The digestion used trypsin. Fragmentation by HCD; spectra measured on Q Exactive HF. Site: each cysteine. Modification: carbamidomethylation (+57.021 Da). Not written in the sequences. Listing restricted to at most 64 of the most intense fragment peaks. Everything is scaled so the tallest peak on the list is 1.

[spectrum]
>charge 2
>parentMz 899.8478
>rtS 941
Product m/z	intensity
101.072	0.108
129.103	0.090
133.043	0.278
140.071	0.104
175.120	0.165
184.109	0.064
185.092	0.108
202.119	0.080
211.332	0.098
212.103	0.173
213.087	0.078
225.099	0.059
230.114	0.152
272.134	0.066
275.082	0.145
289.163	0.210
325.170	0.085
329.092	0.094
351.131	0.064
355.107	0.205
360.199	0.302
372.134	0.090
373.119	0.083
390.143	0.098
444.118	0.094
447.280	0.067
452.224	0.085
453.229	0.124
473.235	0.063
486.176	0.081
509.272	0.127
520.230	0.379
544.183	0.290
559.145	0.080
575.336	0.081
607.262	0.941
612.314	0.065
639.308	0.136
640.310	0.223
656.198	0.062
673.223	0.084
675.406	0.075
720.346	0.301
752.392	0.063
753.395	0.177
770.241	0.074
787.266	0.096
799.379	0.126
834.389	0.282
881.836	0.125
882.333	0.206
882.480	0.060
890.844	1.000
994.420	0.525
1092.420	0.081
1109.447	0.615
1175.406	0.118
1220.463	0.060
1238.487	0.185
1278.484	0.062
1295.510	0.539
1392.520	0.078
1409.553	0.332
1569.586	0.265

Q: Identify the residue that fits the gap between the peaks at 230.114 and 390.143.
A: A difference of 160.029 is observed; it matches cysteine (C) with carbamidomethylation, residue mass 160.031.

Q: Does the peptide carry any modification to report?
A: Negative.

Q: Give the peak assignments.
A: 175.120 y1 +R, 289.163 y2 +N, 360.199 y3 +A, 520.230 y4 +C, 607.262 y5 +S, 720.346 y6 +L, 834.389 y7 +N, 994.420 y8 +C, 1109.447 y9 +D, 1238.487 y10 +E, 1295.510 y11 +G, 1409.553 y12 +N, 1569.586 y13 +C, 230.114 b2 +QT, 390.143 b3 +C, 272.134 y2-NH3, 1092.420 y9-NH3, 1278.484 y11-NH3, 1392.520 y12-NH3, 212.103 b2-H2O, 213.087 b2-NH3, 372.134 b3-H2O, 373.119 b3-NH3, 486.176 b4-H2O, 544.183 b5-NH3, 673.223 b6-NH3, 787.266 b7-H2O, 1175.406 b10-NH3, 101.072 a1, 202.119 a2, 890.844 prec-H2O^2, 275.082 int CN, 133.043 imm C(cam)

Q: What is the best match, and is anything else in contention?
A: QTCNGEDCNLSCANR (prob. 0.99)